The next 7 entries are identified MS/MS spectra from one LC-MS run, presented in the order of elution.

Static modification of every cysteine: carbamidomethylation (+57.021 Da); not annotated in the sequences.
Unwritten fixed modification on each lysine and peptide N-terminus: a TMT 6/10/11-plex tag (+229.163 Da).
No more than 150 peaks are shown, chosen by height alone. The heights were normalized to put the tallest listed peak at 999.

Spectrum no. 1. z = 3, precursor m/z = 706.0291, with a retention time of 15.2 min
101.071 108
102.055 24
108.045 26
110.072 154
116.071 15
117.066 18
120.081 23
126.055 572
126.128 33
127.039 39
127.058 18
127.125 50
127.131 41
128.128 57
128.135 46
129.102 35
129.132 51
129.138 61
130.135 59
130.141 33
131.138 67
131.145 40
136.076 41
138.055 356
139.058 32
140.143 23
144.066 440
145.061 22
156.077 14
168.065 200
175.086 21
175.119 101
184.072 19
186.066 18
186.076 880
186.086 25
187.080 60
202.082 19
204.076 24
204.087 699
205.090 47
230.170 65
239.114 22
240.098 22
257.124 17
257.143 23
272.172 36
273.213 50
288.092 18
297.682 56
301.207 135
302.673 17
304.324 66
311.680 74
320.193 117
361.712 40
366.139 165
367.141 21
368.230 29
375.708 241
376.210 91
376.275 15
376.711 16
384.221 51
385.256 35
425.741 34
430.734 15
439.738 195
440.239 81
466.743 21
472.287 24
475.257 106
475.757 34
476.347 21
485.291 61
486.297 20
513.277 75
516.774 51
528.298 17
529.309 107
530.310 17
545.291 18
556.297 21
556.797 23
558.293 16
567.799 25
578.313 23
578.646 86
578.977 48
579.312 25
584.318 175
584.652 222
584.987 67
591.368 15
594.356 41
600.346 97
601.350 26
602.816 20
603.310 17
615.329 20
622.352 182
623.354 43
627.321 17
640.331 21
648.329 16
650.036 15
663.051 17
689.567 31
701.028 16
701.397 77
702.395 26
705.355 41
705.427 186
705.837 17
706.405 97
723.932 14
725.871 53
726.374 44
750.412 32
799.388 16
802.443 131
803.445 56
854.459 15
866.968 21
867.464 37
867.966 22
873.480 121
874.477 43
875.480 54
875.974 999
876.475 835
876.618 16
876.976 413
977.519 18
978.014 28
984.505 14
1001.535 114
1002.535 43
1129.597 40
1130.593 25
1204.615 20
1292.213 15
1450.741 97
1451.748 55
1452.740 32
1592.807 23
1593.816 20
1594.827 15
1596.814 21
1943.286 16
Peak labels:
y(1)	175.119
y(3)	385.256
y(4)	472.287
y(5)	529.309
y(6)	600.346
y(7)	701.397
y(8)	802.443
y(9)	873.480
y(10)	1001.535
y(11)	1129.597
y(14)	1450.741
y(14)++	725.871
b(1)	301.207
b(3)	485.291
b(4)	622.352
b(4)++	311.680
b(5)	750.412
b(5)++	375.708
b(6)++	439.738
b(7)++	475.257
b(11)++	640.331
y(3)-NH3	368.230
y(11)-H2O++	556.297
b(4)-H2O++	302.673
b(6)-H2O++	430.734
b(7)-NH3++	466.743
b(8)-H2O++	516.774
b(10)-H2O++	602.816
b(10)-NH3++	603.310
a(1)	273.213
a(4)	594.356
ox HexNAc fragment	138.055
ox HexNAc fragment	144.066
ox HexNAc-2H2O	168.065
ox HexNAc-H2O	186.076
ox HexNAc	204.087
ox HexHexNAc	366.139
Y0+++	584.318
Y0++	875.974
Y1++	977.519
int(GS-CO)	117.066
int(GS)	145.061
int(QQ)	257.124
imm(Q)	101.071
imm(H)	110.072
whole tag	230.170
reporter ion	126.128
reporter ion	127.125
reporter ion	127.131
reporter ion	128.128
reporter ion	128.135
reporter ion	129.132
reporter ion	129.138
reporter ion	130.135
reporter ion	130.141
reporter ion	131.138
reporter ion	131.145
ox HexNAc fragment M+1	139.058
ox HexNAc-H2O M+1	187.080
ox HexNAc M+1	205.090
ox HexHexNAc M+1	367.141
b(5)++ M+1	376.210
b(5)++ M+2	376.711
b(6)++ M+1	440.239
b(7)++ M+1	475.757
b(3) M+1	486.297
y(5) M+1	530.310
y(11)-H2O++ M+1	556.797
Y0+++ M+1	584.652
Y0+++ M+2	584.987
y(6) M+1	601.350
b(4) M+1	623.354
y(7) M+1	702.395
y(14)++ M+1	726.374
y(8) M+1	803.445
y(9) M+1	874.477
Y0++ M+1	876.475
Y0++ M+2	876.976
Y1++ M+1	978.014
y(10) M+1	1002.535
y(11) M+1	1130.593
y(14) M+1	1451.748
y(14) M+2	1452.740
Peptide matches: {"APSHQQATTAGSPLR + O-linked sugar of composition HexNAc1Hex1 (+365.132 Da) (site open)": "fairly confident, 90%"}

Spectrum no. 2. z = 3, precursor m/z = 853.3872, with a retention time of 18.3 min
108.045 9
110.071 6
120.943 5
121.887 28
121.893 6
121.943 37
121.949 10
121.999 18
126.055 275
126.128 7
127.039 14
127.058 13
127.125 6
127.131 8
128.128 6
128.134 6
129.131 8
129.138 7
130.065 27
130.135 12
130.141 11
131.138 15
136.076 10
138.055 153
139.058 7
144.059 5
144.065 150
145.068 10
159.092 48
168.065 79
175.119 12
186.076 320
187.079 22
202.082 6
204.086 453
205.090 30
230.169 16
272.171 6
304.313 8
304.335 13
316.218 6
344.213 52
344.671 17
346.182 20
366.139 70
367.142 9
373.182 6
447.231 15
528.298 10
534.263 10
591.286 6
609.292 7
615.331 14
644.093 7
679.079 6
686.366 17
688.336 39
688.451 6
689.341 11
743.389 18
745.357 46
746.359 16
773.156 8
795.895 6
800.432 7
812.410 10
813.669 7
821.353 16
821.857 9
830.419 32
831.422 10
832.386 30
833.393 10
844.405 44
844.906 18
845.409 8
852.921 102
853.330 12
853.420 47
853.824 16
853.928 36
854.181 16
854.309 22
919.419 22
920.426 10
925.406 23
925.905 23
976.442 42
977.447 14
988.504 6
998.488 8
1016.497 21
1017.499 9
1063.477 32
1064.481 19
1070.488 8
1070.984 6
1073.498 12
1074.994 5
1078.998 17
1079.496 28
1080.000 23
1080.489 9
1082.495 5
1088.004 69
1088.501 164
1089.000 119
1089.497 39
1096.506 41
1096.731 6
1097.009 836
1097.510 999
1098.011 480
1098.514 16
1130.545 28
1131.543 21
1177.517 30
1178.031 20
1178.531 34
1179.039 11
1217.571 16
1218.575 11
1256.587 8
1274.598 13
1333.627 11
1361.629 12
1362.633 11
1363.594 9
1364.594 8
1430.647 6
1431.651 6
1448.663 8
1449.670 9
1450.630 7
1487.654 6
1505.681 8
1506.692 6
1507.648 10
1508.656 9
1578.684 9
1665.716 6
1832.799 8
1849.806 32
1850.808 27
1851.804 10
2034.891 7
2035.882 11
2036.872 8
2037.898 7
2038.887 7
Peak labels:
y(1)	175.119
y(3)	346.182
y(4)	447.231
y(5)	534.263
y(7)	688.336
y(7)++	344.671
y(8)	745.357
y(9)	832.386
y(10)	919.419
y(11)	976.442
y(12)	1063.477
y(13)	1177.517
y(14)	1363.594
y(16)	1507.648
y(17)	1578.684
y(20)	1849.806
y(20)++	925.406
b(1)	344.213
b(3)	528.298
b(4)	615.331
b(5)	686.366
b(6)	743.389
b(7)	830.419
b(8)	1016.497
b(9)	1130.545
b(10)	1217.571
b(11)	1274.598
b(12)	1361.629
b(7)-H2O	812.410
a(8)	988.504
a(12)	1333.627
ox HexNAc fragment	138.055
ox HexNAc fragment	144.065
ox HexNAc-2H2O	168.065
ox HexNAc-H2O	186.076
ox HexNAc	204.086
ox HexHexNAc	366.139
Y0++	1097.009
int(NS)	202.082
imm(W)	159.092
whole tag	230.169
reporter ion	126.128
reporter ion	127.125
reporter ion	127.131
reporter ion	128.128
reporter ion	128.134
reporter ion	129.131
reporter ion	129.138
reporter ion	130.135
reporter ion	130.141
reporter ion	131.138
ox HexNAc fragment M+1	139.058
ox HexNAc fragment M+1	145.068
ox HexNAc-H2O M+1	187.079
ox HexNAc M+1	205.090
ox HexHexNAc M+1	367.142
y(7) M+1	689.341
y(8) M+1	746.359
b(7) M+1	831.422
y(9) M+1	833.393
y(10) M+1	920.426
y(20)++ M+1	925.905
y(11) M+1	977.447
b(8) M+1	1017.499
y(12) M+1	1064.481
Y0++ M+1	1097.510
Y0++ M+2	1098.011
Y0++ M+3	1098.514
b(9) M+1	1131.543
b(10) M+1	1218.575
b(12) M+1	1362.633
y(14) M+1	1364.594
y(16) M+1	1508.656
y(20) M+1	1850.808
y(20) M+2	1851.804
Peptide matches: {"NPSSAGSWNSGSSGPGSTGNR with O-linked sugar of composition HexNAc1Hex1 (+365.132 Da); the site is not settled": "fairly confident, 90%"}

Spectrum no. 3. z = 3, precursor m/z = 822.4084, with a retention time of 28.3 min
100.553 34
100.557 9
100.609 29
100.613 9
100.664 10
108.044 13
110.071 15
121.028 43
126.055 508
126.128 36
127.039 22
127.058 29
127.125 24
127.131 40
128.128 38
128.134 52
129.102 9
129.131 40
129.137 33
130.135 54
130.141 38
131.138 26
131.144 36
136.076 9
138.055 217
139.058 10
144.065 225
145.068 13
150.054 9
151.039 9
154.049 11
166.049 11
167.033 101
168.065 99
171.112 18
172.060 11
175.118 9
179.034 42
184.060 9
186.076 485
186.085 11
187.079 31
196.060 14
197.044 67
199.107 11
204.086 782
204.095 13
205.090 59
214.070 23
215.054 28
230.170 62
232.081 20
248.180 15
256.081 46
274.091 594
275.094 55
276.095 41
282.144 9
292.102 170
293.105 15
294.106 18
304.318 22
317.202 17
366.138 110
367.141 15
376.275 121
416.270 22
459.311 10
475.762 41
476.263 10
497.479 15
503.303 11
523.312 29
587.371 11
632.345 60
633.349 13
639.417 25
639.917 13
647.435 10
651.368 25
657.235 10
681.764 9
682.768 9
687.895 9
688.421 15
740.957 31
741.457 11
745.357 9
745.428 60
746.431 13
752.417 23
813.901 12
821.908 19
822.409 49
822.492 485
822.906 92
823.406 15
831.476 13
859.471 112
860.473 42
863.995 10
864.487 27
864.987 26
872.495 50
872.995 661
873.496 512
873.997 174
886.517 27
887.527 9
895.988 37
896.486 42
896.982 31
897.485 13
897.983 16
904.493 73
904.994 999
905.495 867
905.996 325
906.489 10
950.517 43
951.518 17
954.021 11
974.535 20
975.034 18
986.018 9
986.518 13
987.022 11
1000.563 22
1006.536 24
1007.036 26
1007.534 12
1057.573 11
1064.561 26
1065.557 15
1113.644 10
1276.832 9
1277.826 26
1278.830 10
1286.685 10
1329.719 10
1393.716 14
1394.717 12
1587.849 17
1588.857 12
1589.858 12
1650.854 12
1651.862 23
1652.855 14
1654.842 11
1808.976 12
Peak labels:
y(1)	376.275
y(2)	523.312
y(3)	651.368
y(4)	752.417
y(6)	950.517
y(6)++	475.762
y(7)	1064.561
y(10)	1393.716
b(1)	317.202
b(2)	416.270
b(3)	503.303
b(4)	632.345
b(5)	745.428
b(6)	859.471
b(8)	1057.573
y(2)-CH4SO	459.311
y(3)-CH4SO	587.371
y(4)-CH4SO	688.421
y(6)-CH4SO	886.517
y(7)-CH4SO	1000.563
y(8)-CH4SO	1113.644
y(10)-CH4SO	1329.719
a(6)	831.476
ox HexNAc fragment	138.055
ox HexNAc fragment	144.065
ox HexNAc-2H2O	168.065
ox HexNAc-H2O	186.076
ox HexNAc	204.086
ox NeuAc-H2O	274.091
ox NeuAc	292.102
ox HexHexNAc	366.138
Y0++	904.994
Y1++	1006.536
Y0	1808.976
precursor+++	822.409
int(PT-CO)	171.112
int(PT)	199.107
whole tag	230.170
reporter ion	126.128
reporter ion	127.125
reporter ion	127.131
reporter ion	128.128
reporter ion	128.134
reporter ion	129.131
reporter ion	129.137
reporter ion	130.135
reporter ion	130.141
reporter ion	131.138
reporter ion	131.144
ox HexNAc fragment M+1	139.058
ox HexNAc fragment M+1	145.068
ox HexNAc-H2O M+1	187.079
ox HexNAc M+1	205.090
ox NeuAc-H2O M+1	275.094
ox NeuAc M+1	293.105
ox HexHexNAc M+1	367.141
y(6)++ M+1	476.263
b(4) M+1	633.349
b(5) M+1	746.431
b(6) M+1	860.473
y(6)-CH4SO M+1	887.527
Y0++ M+1	905.495
Y0++ M+2	905.996
y(6) M+1	951.518
Y1++ M+1	1007.036
Y1++ M+2	1007.534
y(7) M+1	1065.557
y(10) M+1	1394.717
Peptide matches: {"SVSEINPTTQM(+15.99)K with O-linked sugar of composition HexNAc1Hex1NeuAc1 (+656.228 Da) (unlocalised)": "fairly confident, 90%"}

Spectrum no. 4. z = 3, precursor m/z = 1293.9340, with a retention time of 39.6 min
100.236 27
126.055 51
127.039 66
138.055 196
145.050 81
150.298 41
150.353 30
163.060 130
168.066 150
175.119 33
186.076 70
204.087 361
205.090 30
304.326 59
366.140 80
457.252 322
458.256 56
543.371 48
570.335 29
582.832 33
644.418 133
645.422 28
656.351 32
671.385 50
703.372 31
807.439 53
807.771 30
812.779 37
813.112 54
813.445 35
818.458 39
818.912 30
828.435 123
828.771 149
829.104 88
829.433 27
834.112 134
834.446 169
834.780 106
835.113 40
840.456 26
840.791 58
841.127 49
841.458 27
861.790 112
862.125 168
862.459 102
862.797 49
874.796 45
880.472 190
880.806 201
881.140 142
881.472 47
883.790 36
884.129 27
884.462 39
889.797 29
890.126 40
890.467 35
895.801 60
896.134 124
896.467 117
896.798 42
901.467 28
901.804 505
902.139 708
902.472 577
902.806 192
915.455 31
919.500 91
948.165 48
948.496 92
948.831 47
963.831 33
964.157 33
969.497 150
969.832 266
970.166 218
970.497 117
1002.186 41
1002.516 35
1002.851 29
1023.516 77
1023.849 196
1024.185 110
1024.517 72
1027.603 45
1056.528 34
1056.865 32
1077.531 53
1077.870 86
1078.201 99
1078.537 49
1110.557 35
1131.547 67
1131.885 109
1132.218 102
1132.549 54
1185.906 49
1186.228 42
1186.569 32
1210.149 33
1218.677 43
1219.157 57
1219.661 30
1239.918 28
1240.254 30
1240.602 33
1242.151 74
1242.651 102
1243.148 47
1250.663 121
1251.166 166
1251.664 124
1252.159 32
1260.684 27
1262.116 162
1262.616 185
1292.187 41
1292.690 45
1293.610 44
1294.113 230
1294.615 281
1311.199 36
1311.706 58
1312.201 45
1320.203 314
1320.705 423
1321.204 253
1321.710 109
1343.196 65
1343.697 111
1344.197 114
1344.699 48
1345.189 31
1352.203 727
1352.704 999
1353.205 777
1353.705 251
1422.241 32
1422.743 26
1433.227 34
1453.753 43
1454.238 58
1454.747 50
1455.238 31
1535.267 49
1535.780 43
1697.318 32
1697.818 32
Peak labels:
y(1)	175.119
y(4)	457.252
y(5)	570.335
y(6)	671.385
y(7)	818.458
y(8)	919.500
b(3)	543.371
b(4)	644.418
b(8)	1027.603
b(9)++	582.832
b(10)++	656.351
ox HexNAc fragment	138.055
ox HexNAc-2H2O	168.066
ox HexNAc-H2O	186.076
ox HexNAc	204.087
ox HexHexNAc	366.140
Y0+++	834.112
Y1+++	901.804
Y2+++	969.497
Y3+++	1023.516
Y4+++	1077.531
Y5+++	1131.547
Y0++	1250.663
Y1++	1352.203
Y2++	1453.753
precursor+++	1293.610
ox HexNAc M+1	205.090
y(4) M+1	458.256
b(4) M+1	645.422
Y0+++ M+1	834.446
Y0+++ M+2	834.780
Y0+++ M+3	835.113
Y1+++ M+1	902.139
Y1+++ M+2	902.472
Y1+++ M+3	902.806
Y2+++ M+1	969.832
Y2+++ M+2	970.166
Y2+++ M+3	970.497
Y3+++ M+1	1023.849
Y3+++ M+2	1024.185
Y3+++ M+3	1024.517
Y4+++ M+1	1077.870
Y4+++ M+2	1078.201
Y4+++ M+3	1078.537
Y5+++ M+1	1131.885
Y5+++ M+2	1132.218
Y5+++ M+3	1132.549
Y0++ M+1	1251.166
Y0++ M+2	1251.664
Y0++ M+3	1252.159
Y1++ M+1	1352.704
Y1++ M+2	1353.205
Y1++ M+3	1353.705
Peptide matches: {"TVLTPATNHM(+15.99)GN(+1378.48)VTFTIPANR isolated at M+1": "fairly confident, 90%"}

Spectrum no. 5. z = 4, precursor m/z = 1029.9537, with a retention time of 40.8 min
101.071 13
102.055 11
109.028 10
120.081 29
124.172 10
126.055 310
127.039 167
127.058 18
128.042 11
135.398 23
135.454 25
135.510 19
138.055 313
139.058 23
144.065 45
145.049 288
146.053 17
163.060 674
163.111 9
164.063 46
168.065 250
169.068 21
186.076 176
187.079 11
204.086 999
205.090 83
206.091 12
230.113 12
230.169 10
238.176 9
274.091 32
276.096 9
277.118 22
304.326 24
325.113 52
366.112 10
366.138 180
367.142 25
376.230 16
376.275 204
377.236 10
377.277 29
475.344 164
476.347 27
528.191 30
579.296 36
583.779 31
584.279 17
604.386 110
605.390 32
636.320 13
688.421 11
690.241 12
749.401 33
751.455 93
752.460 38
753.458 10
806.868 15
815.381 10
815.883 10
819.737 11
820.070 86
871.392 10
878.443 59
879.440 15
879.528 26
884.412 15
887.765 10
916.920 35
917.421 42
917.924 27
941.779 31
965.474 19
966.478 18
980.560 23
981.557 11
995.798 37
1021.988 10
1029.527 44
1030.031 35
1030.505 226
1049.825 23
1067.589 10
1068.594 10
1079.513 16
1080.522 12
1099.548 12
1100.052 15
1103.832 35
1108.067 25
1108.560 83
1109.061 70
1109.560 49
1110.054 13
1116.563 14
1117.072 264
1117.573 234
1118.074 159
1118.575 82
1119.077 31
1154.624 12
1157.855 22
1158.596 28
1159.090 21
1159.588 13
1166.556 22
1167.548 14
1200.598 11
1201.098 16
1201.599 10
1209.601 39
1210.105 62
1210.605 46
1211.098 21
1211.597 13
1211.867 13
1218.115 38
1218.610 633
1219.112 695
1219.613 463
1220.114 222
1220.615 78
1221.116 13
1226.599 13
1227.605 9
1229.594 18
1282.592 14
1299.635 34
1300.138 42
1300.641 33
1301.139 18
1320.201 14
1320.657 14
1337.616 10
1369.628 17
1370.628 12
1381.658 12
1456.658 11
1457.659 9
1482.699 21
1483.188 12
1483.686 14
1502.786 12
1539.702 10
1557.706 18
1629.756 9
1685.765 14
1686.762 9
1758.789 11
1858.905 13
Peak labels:
y(1)	376.275
y(2)	475.344
y(3)	604.386
y(4)	751.455
y(4)++	376.230
y(6)	980.560
y(7)	1067.589
y(8)	1154.624
b(3)	579.296
b(4)	636.320
b(5)	749.401
b(6)	878.443
b(7)	965.474
b(8)	1079.513
b(9)	1166.556
b(12)	1482.699
b(14)	1758.789
ox HexNAc fragment	138.055
ox HexNAc fragment	144.065
ox HexNAc-2H2O	168.065
ox HexNAc-H2O	186.076
ox HexNAc	204.086
ox NeuAc-H2O	274.091
ox HexHexNAc	366.138
ox Hex2HexNAc	528.191
Y0++	1117.072
Y1++	1218.610
int(TQ)	230.113
int(FE)	277.118
imm(Q)	101.071
imm(E)	102.055
imm(F)	120.081
whole tag	230.169
ox HexNAc fragment M+1	139.058
ox HexNAc-2H2O M+1	169.068
ox HexNAc-H2O M+1	187.079
ox HexNAc M+1	205.090
ox HexNAc M+2	206.091
ox HexHexNAc M+1	367.142
y(1) M+1	377.277
y(2) M+1	476.347
y(3) M+1	605.390
y(4) M+1	752.460
y(4) M+2	753.458
b(6) M+1	879.440
b(7) M+1	966.478
y(6) M+1	981.557
y(7) M+1	1068.594
b(8) M+1	1080.522
Y0++ M+1	1117.573
Y0++ M+2	1118.074
Y0++ M+3	1118.575
Y1++ M+1	1219.112
Y1++ M+2	1219.613
Y1++ M+3	1220.114
Peptide matches: {"FSDGLESNSSTQFEVK carrying about 1882 Da of N-glycan of unsettled composition, taking the precursor as the M+2 isotope peak": "fairly confident, 90%"}

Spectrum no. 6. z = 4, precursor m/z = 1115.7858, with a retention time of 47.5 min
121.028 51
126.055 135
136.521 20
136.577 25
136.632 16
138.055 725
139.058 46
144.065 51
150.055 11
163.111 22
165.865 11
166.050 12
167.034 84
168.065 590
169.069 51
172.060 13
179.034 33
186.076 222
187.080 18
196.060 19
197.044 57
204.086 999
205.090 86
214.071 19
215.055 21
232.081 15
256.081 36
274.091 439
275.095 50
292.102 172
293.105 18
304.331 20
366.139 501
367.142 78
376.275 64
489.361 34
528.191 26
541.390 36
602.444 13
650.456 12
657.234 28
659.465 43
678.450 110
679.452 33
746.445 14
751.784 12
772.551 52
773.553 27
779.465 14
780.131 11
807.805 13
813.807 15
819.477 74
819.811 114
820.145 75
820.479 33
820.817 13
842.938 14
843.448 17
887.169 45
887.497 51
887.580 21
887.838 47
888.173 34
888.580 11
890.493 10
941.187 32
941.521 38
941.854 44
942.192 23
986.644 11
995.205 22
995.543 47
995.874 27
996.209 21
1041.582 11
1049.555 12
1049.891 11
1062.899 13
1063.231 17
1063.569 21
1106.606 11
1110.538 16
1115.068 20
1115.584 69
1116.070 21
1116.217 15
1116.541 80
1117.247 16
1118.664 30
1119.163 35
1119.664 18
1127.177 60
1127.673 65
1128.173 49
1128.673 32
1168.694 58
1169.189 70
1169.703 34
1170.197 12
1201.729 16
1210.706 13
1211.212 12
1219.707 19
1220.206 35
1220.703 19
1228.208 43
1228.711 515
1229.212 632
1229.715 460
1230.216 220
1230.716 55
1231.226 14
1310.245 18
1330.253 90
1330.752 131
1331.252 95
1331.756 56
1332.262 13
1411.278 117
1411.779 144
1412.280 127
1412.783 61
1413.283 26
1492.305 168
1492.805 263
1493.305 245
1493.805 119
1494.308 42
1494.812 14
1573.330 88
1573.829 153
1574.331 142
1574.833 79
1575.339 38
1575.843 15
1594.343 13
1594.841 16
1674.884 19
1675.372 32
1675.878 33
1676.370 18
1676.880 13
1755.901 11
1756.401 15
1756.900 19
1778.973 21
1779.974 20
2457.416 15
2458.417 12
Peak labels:
y(1)	376.275
y(2)	489.361
y(3)	602.444
y(4)	659.465
y(5)	772.551
y(6)	887.580
y(7)	986.644
y(9)	1201.729
b(3)	541.390
b(4)	678.450
a(4)	650.456
ox HexNAc fragment	138.055
ox HexNAc fragment	144.065
ox HexNAc-2H2O	168.065
ox HexNAc-H2O	186.076
ox HexNAc	204.086
ox NeuAc-H2O	274.091
ox NeuAc	292.102
ox HexHexNAc	366.139
ox Hex2HexNAc	528.191
ox HexHexNAcNeuAc	657.234
Y0+++	751.784
Y1+++	819.477
Y2+++	887.169
Y3+++	941.187
Y4+++	995.205
Y0++	1127.177
Y1++	1228.711
Y2++	1330.253
Y3++	1411.278
Y4++	1492.305
Y5++	1573.330
ox HexNAc fragment M+1	139.058
ox HexNAc-2H2O M+1	169.069
ox HexNAc-H2O M+1	187.080
ox HexNAc M+1	205.090
ox NeuAc-H2O M+1	275.095
ox NeuAc M+1	293.105
ox HexHexNAc M+1	367.142
b(4) M+1	679.452
y(5) M+1	773.553
Y1+++ M+1	819.811
Y1+++ M+2	820.145
Y1+++ M+3	820.479
Y2+++ M+1	887.497
Y2+++ M+2	887.838
Y2+++ M+3	888.173
y(6) M+1	888.580
Y3+++ M+1	941.521
Y3+++ M+2	941.854
Y3+++ M+3	942.192
Y4+++ M+1	995.543
Y4+++ M+2	995.874
Y4+++ M+3	996.209
Y0++ M+1	1127.673
Y0++ M+2	1128.173
Y0++ M+3	1128.673
Y1++ M+1	1229.212
Y1++ M+2	1229.715
Y1++ M+3	1230.216
Y2++ M+1	1330.752
Y2++ M+2	1331.252
Y2++ M+3	1331.756
Y3++ M+1	1411.779
Y3++ M+2	1412.280
Y3++ M+3	1412.783
Y4++ M+1	1492.805
Y4++ M+2	1493.305
Y4++ M+3	1493.805
Y5++ M+1	1573.829
Y5++ M+2	1574.331
Y5++ M+3	1574.833
Peptide matches: {"VVLHPN(+2204.77)YSQVDIGLIK isolated at M+2": "fairly confident, 90%"}

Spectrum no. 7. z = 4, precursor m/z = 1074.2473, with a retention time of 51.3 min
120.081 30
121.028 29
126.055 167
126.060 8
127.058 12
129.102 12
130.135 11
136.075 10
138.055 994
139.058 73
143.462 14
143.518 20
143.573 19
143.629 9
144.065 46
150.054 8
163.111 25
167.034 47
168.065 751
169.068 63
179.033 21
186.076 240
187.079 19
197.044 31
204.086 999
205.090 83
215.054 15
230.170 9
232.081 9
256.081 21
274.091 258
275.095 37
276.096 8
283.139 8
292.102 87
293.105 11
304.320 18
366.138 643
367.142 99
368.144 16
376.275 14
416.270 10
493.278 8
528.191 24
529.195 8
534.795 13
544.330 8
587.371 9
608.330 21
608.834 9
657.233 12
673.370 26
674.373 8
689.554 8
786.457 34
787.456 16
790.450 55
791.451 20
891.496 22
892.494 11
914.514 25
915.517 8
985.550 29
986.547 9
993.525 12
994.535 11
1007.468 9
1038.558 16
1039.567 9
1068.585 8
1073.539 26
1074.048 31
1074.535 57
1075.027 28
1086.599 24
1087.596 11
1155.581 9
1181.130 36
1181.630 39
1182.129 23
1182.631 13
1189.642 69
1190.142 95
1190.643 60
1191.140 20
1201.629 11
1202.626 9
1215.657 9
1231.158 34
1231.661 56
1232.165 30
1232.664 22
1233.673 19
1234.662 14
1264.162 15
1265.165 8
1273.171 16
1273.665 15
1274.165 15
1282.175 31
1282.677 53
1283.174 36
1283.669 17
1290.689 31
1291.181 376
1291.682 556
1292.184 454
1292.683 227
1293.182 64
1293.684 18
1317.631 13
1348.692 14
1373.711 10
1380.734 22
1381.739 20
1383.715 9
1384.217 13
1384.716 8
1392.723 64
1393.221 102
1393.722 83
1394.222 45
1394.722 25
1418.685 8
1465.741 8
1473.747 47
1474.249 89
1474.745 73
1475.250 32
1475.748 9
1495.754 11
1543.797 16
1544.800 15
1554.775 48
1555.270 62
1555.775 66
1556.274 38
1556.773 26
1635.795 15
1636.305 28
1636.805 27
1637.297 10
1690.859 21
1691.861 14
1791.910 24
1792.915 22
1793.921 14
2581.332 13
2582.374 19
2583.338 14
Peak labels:
y(1)	376.275
b(4)	673.370
b(5)	786.457
b(6)	914.514
b(7)	985.550
b(8)	1086.599
b(10)	1380.734
b(11)	1543.797
b(12)	1690.859
b(13)	1791.910
ox HexNAc fragment	138.055
ox HexNAc fragment	144.065
ox HexNAc-2H2O	168.065
ox HexNAc-H2O	186.076
ox HexNAc	204.086
ox NeuAc-H2O	274.091
ox NeuAc	292.102
ox HexHexNAc	366.138
ox Hex2HexNAc	528.191
ox HexHexNAcNeuAc	657.233
Y0++	1189.642
Y1++	1291.181
Y2++	1392.723
Y3++	1473.747
Y4++	1554.775
Y5++	1635.795
imm(F)	120.081
whole tag	230.170
reporter ion	130.135
ox HexNAc fragment M+1	139.058
ox HexNAc-2H2O M+1	169.068
ox HexNAc-H2O M+1	187.079
ox HexNAc M+1	205.090
ox NeuAc-H2O M+1	275.095
ox NeuAc-H2O M+2	276.096
ox NeuAc M+1	293.105
ox HexHexNAc M+1	367.142
ox HexHexNAc M+2	368.144
ox Hex2HexNAc M+1	529.195
b(4) M+1	674.373
b(5) M+1	787.456
b(6) M+1	915.517
b(7) M+1	986.547
b(8) M+1	1087.596
Y0++ M+1	1190.142
Y0++ M+2	1190.643
Y0++ M+3	1191.140
Y1++ M+1	1291.682
Y1++ M+2	1292.184
Y1++ M+3	1292.683
b(10) M+1	1381.739
Y2++ M+1	1393.221
Y2++ M+2	1393.722
Y2++ M+3	1394.222
Y3++ M+1	1474.249
Y3++ M+2	1474.745
Y3++ M+3	1475.250
b(11) M+1	1544.800
Y4++ M+1	1555.270
Y4++ M+2	1555.775
Y4++ M+3	1556.274
Y5++ M+1	1636.305
Y5++ M+2	1636.805
Y5++ M+3	1637.297
b(12) M+1	1691.861
b(13) M+1	1792.915
b(13) M+2	1793.921
Peptide matches: {"SVQEIQATFFYFTPN(+1913.68)K isolated at M+2": "fairly confident, 90%"}

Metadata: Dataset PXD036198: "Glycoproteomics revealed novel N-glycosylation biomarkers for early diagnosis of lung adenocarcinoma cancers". The sample originates from Homo sapiens. The study asked whether plasma protein N-glycosylation sites can serve as biomarkers for early diagnosis of lung adenocarcinoma. Plasma from stage I lung adenocarcinoma patients and healthy controls was TMT-labelled, enriched for N-glycopeptides and analysed by LC-MS/MS. Only a few fraction runs of one multiplexed set are deposited here. The sample: material: blood plasma; extract: HILIC-enriched N-glycopeptides, deglycosylated with PNGase F; mixed groups: stage I lung adenocarcinoma and healthy controls. Proteins were digested with trypsin. Instrument: Q Exactive HF, HCD.